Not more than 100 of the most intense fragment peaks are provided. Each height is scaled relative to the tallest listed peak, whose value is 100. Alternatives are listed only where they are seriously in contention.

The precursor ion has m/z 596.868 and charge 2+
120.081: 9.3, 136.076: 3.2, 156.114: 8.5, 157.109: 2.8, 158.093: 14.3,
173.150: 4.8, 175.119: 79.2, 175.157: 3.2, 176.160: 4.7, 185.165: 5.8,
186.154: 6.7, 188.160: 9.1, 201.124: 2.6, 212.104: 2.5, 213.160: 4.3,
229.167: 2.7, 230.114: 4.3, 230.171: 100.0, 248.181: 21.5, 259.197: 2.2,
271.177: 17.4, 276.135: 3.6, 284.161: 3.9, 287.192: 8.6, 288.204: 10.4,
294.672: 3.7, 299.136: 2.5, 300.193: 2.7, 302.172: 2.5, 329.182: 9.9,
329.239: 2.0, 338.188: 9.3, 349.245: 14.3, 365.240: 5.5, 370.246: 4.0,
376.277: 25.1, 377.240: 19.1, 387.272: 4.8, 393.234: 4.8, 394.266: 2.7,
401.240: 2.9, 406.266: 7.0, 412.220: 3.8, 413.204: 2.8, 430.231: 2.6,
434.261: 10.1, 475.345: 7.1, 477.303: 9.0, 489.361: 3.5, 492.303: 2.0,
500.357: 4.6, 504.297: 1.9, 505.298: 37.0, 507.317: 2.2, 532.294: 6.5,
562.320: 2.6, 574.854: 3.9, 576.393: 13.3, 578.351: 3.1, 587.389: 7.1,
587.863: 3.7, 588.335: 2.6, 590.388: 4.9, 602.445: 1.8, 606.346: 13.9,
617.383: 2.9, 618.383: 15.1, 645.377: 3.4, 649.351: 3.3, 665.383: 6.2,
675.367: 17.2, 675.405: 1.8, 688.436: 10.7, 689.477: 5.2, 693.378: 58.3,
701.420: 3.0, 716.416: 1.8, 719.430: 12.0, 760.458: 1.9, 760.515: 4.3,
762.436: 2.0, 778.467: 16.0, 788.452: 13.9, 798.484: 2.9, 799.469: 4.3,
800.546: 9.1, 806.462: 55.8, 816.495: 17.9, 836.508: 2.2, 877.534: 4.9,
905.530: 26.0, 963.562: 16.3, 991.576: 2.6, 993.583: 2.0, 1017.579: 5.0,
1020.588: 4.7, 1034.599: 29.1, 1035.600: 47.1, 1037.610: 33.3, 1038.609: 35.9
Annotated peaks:
mz,ion
175.119,y1
288.204,y2
387.272,y3
500.357,y4
587.389,y5
688.436,y6
816.495,y7
377.240,b1
505.298,b2
606.346,b3
693.378,b4
806.462,b5
905.530,b6
157.109,y1-H2O
158.093,y1-NH3
271.177,y2-NH3
370.246,y3-NH3
798.484,y7-H2O
799.469,y7-NH3
588.335,b3-H2O
675.367,b4-H2O
788.452,b5-H2O
349.245,a1
477.303,a2
578.351,a3
665.383,a4
778.467,a5
877.534,a6
587.863,precursor-H2O++
185.165,int(LV-CO)
201.124,int(SL)
212.104,int(QT-H2O)
213.160,int(LV)
230.114,int(QT)
284.161,int(TSL-H2O)
300.193,int(SLV)
302.172,int(TSL)
401.240,int(TSLV)
430.231,int(QTSL)
120.081,Imm-F
230.171,cleaved tag
Putative IDs:
1. [TMT6plex]-FQTSLVLR	very high, 99%
Elemental formula: C52[13C]4H94N13[15N]O14
Share of listed intensity explained: 58%
Cleavages seen: 7 of 7
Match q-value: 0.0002
Protein match: Plakophilin-4 (Pkp4, Q68FH0)
Protein's organism: Mus musculus
Neutral mass: 1191.721 Da
Order not fixed by the main ion series: none

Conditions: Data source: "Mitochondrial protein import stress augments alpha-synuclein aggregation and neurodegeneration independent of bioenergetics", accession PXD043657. Sample: Mus musculus. The sample: material: spinal cord, Triton X-100 insoluble fraction; extract: 0.5% Triton X-100 insoluble fraction. Proteolysis: trypsin. The experiment used Orbitrap Fusion Lumos as its mass spectrometer.